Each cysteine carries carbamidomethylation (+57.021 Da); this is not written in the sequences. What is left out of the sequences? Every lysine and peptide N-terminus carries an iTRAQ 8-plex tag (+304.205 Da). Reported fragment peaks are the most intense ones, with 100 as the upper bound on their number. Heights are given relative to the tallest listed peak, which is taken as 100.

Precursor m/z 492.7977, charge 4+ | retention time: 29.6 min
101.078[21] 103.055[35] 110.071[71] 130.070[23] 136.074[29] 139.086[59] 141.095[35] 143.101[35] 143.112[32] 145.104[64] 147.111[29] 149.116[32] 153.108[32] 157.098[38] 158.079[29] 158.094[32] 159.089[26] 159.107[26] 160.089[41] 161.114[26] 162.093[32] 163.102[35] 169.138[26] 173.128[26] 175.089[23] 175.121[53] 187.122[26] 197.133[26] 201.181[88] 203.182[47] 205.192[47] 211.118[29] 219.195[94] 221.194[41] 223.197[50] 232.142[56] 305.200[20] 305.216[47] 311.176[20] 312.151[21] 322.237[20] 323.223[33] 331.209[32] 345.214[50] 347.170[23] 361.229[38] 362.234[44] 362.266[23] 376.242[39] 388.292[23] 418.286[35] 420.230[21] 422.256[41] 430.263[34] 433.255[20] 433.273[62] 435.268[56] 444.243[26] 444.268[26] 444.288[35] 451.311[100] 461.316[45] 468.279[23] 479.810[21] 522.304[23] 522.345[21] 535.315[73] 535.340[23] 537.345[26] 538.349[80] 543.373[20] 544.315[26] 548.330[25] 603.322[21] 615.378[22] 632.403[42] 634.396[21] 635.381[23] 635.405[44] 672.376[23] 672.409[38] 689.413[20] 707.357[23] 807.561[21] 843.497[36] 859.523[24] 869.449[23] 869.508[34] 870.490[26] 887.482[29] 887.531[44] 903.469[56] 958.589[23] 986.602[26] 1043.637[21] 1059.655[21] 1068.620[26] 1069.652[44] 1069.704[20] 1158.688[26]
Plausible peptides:
1. RVEPTVTVFPSK (0.99)
Modified residues: only the fixed ones | Formula: C76[13C]14H150N22[15N]2O24 | Calculated mass: 1967.1665 Da | Error: -2.4 ppm | Matched intensity: 21% | Bond coverage: 8 of 11 | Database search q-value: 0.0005 | Neutral mass: 1967.162 Da | Residues whose order the peaks leave open: V2-E3, P4-T5, V8-F9
Explained peaks:
- y(1), 451.31
- y(2), 538.35
- y(3), 635.41
- b(1), 461.32
- b(3), 689.41
- b(3)++, 345.21
- b(5), 887.53
- b(5)++, 444.27
- b(6), 986.60
- b(7)++, 544.32
- b(3)-NH3, 672.41
- b(5)-H2O, 869.51
- b(5)-NH3, 870.49
- b(5)-H2O++, 435.27
- b(7)-H2O, 1069.65
- b(7)-H2O++, 535.32

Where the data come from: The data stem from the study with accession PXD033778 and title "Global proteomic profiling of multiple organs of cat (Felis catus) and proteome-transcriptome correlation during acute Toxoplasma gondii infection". The sample material stems from Felis catus. Conditions of this sample: time: 7 days post-infection. The protease here was trypsin. Instrument of acquisition: TripleTOF 5600.